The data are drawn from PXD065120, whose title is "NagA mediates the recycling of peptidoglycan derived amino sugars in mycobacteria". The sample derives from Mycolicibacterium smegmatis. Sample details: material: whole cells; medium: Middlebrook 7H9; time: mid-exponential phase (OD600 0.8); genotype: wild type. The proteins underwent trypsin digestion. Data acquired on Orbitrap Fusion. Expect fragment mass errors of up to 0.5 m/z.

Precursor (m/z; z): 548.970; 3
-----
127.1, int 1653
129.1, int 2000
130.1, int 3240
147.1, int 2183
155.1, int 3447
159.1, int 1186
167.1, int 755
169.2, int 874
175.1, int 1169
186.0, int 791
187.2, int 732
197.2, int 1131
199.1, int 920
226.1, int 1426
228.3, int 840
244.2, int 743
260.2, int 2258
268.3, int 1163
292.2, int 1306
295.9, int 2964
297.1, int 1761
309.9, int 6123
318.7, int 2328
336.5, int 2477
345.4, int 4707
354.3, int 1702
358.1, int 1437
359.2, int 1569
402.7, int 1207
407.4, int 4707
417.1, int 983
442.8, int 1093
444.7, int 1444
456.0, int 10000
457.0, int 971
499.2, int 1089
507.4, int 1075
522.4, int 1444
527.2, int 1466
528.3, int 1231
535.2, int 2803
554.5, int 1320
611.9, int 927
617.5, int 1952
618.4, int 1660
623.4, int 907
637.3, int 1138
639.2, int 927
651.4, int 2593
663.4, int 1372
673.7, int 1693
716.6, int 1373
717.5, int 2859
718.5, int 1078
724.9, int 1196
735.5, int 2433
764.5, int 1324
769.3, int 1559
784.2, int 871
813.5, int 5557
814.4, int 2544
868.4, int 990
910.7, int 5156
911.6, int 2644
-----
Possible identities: {"GPKDHTVPPVVEELK": "99%"}
Modified residues: none; Monoisotopic mass: 1643.8883 Da; Matched intensity: 43%; Backbone bonds with an ion: 8 of 14; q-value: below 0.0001; Residues the ladder does not order: G1-P2, K3-H5, P9-V10, V11-E13
Assignments:
-----
127.1, int 1653 [n/a]
129.1, int 2000 [y1-H2O]
130.1, int 3240 [y1-NH3]
147.1, int 2183 [y1]
155.1, int 3447 [b2]
159.1, int 1186 [n/a]
167.1, int 755 [n/a]
169.2, int 874 [n/a]
175.1, int 1169 [n/a]
186.0, int 791 [n/a]
187.2, int 732 [n/a]
197.2, int 1131 [n/a]
199.1, int 920 [n/a]
226.1, int 1426 [n/a]
228.3, int 840 [n/a]
244.2, int 743 [n/a]
260.2, int 2258 [y2]
268.3, int 1163 [b5(2+)]
292.2, int 1306 [n/a]
295.9, int 2964 [n/a]
297.1, int 1761 [n/a]
309.9, int 6123 [n/a]
318.7, int 2328 [b6(2+)]
336.5, int 2477 [n/a]
345.4, int 4707 [n/a]
354.3, int 1702 [n/a]
358.1, int 1437 [n/a]
359.2, int 1569 [n/a]
402.7, int 1207 [n/a]
407.4, int 4707 [y7(2+)]
417.1, int 983 [n/a]
442.8, int 1093 [n/a]
444.7, int 1444 [n/a]
456.0, int 10000 [y8(2+)]
457.0, int 971 [n/a]
499.2, int 1089 [n/a]
507.4, int 1075 [n/a]
522.4, int 1444 [n/a]
527.2, int 1466 [n/a]
528.3, int 1231 [n/a]
535.2, int 2803 [b5]
554.5, int 1320 [n/a]
611.9, int 927 [n/a]
617.5, int 1952 [y5]
618.4, int 1660 [n/a]
623.4, int 907 [n/a]
637.3, int 1138 [n/a]
639.2, int 927 [n/a]
651.4, int 2593 [n/a]
663.4, int 1372 [n/a]
673.7, int 1693 [n/a]
716.6, int 1373 [n/a]
717.5, int 2859 [n/a]
718.5, int 1078 [n/a]
724.9, int 1196 [n/a]
735.5, int 2433 [b7]
764.5, int 1324 [n/a]
769.3, int 1559 [n/a]
784.2, int 871 [n/a]
813.5, int 5557 [y7]
814.4, int 2544 [y7 isotope]
868.4, int 990 [n/a]
910.7, int 5156 [y8]
911.6, int 2644 [y8 isotope]
-----